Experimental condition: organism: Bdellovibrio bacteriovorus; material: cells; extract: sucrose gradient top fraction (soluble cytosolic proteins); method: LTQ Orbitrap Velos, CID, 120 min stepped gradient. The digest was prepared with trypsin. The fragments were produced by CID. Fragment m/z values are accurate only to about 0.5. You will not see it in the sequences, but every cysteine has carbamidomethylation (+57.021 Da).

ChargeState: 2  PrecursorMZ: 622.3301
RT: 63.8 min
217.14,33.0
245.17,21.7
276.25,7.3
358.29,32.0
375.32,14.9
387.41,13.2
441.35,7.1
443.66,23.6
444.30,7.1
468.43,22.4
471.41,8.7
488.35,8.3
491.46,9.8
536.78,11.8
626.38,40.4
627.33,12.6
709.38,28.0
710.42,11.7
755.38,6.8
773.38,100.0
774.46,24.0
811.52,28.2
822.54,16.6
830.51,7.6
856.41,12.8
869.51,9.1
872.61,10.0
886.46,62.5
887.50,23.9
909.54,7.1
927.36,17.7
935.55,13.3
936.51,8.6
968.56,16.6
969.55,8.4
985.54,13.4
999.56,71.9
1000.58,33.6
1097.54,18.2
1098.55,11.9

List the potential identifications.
{"MILLM[Oxidation]GGHVEK": 0.99}

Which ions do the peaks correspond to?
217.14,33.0 a2
245.17,21.7 b2
276.25,7.3 y2
358.29,32.0 b3
375.32,14.9 y3
387.41,13.2 y7++
441.35,7.1 unknown
443.66,23.6 y8++
444.30,7.1 unknown
468.43,22.4 unknown
471.41,8.7 b4
488.35,8.3 unknown
491.46,9.8 y9-H2O++
536.78,11.8 unknown
626.38,40.4 y6
627.33,12.6 y6 isotope
709.38,28.0 unknown
710.42,11.7 unknown
755.38,6.8 y7-H2O
773.38,100.0 y7
774.46,24.0 y7 isotope
811.52,28.2 unknown
822.54,16.6 unknown
830.51,7.6 unknown
856.41,12.8 unknown
869.51,9.1 b8
872.61,10.0 unknown
886.46,62.5 y8
887.50,23.9 y8 isotope
909.54,7.1 unknown
927.36,17.7 unknown
935.55,13.3 unknown
936.51,8.6 unknown
968.56,16.6 b9
969.55,8.4 b9 isotope
985.54,13.4 unknown
999.56,71.9 y9
1000.58,33.6 y9 isotope
1097.54,18.2 b10
1098.55,11.9 b10 isotope

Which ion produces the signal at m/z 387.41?
For m/z 387.41, the assignment is y7++: the last 7 residues (MGGHVEK), charge 2+.

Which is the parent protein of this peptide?
Phosphate-specific transport system accessory protein PhoU (AZI85_03340, A0A150WKW1, Bdellovibrio bacteriovorus), residues 15 to 25 (other genes whose proteins hold it: 3).

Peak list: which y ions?
y2, y3, y6, y7, y8 and y9.